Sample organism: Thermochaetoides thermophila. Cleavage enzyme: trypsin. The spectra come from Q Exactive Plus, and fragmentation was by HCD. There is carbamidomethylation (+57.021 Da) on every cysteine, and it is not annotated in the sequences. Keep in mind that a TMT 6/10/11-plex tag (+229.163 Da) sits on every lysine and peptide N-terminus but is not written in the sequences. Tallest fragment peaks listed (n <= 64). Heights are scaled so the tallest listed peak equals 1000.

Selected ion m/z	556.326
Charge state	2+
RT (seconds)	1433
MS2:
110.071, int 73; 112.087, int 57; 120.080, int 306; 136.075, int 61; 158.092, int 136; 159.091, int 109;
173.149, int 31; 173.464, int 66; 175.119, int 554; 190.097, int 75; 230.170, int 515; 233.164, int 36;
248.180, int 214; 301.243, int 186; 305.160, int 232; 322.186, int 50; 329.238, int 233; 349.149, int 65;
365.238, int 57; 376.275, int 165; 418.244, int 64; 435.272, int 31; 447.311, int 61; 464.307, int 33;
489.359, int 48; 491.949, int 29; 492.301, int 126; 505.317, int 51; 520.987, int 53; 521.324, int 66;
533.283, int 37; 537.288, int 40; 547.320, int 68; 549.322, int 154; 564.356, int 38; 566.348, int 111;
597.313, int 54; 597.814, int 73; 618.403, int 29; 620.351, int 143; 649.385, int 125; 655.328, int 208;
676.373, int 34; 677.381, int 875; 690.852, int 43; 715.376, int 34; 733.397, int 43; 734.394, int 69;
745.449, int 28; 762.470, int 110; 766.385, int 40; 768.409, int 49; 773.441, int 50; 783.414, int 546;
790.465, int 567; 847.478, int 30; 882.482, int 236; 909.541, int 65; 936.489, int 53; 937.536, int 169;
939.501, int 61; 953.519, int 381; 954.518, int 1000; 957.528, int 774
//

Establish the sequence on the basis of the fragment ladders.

The precursor sits at m/z 556.326 with charge 2+, so the neutral mass is 1110.637 Da.

y series, reading in from the C-terminus, initial value water plus a proton (19.018):
y1 175.119: +156.101 = R
y2 322.186: +147.067 = F
y3 435.272: +113.086 = L/I
y5 620.351: +185.079 = possibly A + N, or G + Q (order not shown)
y6 783.414: +163.063 = Y
Remainder from the last y ion to MH+: 328.23 = V with the terminal +229.16

b series, read from the N-terminus, beginning at a proton (1.007):
b1 329.238: +328.231 = V with the terminal +229.16
b2 492.301: +163.063 = Y
b3 549.322: +57.021 = G
b4 677.381: +128.059 = Q
b5 790.465: +113.084 = L/I
b6 937.536: +147.071 = F
Difference between MH+ less water and the last b ion: 156.10 = R

It matches VYGQLFR, which is 1110.639 Da by calculation. The masses do not tell L from I, so that choice is not read from the ladders.

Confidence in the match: confident, 99%
Explained peaks: 112.087 is immonium R-17 | 120.080 is immonium F | 136.075 is immonium Y | 158.092 is y1-17 | 175.119 is y1 | 230.170 is cleaved tag | 301.243 is a1 | 305.160 is y2-17 | 322.186 is y2 | 329.238 is b1 | 349.149 is int. YGQ | 418.244 is y3-17 | 435.272 is y3 | 464.307 is a2 | 492.301 is b2 | 521.324 is a3 | 547.320 is precursor-18(2+) | 549.322 is b3 | 620.351 is y5 | 649.385 is a4 | 677.381 is b4 | 762.470 is a5 | 766.385 is y6-17 | 773.441 is b5-17 | 783.414 is y6 | 790.465 is b5 | 909.541 is a6 | 937.536 is b6